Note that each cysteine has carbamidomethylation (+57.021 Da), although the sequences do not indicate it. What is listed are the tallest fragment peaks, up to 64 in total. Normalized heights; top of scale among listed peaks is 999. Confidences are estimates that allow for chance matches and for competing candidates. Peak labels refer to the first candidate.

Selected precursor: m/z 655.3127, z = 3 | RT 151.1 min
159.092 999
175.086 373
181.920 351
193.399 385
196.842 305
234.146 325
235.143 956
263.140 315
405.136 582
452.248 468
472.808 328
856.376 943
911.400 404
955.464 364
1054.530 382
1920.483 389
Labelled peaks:
* 159.092 = W immonium
* 235.143 = a2
* 856.376 = y7
* 452.248 = y4
* 1054.530 = y9
* 955.464 = y8
* 234.146 = y2
* 263.140 = b2
Putative peptide: YVEAFWNVVSW[+15.9949]DFASK - 0.40
Precursor neutral mass: 1962.916 Da

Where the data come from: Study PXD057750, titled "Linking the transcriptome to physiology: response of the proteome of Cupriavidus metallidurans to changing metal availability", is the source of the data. Source species: Cupriavidus metallidurans CH34. Experimental condition: medium: Tris-buffered mineral salt medium with sodium gluconate. Proteolysis was carried out with trypsin. Instrument: Orbitrap Exploris 480, HCD.